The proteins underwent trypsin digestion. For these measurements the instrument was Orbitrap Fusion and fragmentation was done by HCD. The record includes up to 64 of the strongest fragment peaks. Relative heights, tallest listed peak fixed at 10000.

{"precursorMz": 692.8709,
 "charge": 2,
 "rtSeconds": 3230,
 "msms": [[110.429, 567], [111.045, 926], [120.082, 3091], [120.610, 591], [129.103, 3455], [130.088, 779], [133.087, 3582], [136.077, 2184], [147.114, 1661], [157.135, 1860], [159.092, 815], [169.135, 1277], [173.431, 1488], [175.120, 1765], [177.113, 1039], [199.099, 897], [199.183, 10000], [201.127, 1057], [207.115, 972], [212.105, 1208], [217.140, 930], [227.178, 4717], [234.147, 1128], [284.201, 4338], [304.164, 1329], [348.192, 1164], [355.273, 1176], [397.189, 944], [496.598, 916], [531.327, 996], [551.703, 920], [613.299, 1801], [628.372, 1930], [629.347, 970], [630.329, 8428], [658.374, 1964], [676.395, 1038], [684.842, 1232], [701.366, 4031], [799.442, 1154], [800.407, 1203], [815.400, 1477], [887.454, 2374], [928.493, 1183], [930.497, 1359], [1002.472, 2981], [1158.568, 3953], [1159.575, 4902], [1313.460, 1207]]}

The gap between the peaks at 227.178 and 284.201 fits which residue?
The two peaks differ by 57.023; this matches glycine (G), residue mass 57.021.

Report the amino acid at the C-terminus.
Lysine (K).

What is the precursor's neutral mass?
Evaluating 2 × (m/z − 1.00728) gives 1383.727 Da.

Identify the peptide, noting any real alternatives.
IIGVDWAPNANSK
Reliability: confident

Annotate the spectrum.
y1-H2O at 129.103; y1-NH3 at 130.088; y1 at 147.114; Imm-W at 159.092; a2 at 199.183; PN internal at 212.105; b2 at 227.178; y2 at 234.147; b3 at 284.201; y3 at 348.192; PNAN internal at 397.189; y6-NH3 at 613.299; y6 at 630.329; y7 at 701.366; y8 at 887.454; y9 at 1002.472; y11 at 1158.568; y11 13C at 1159.575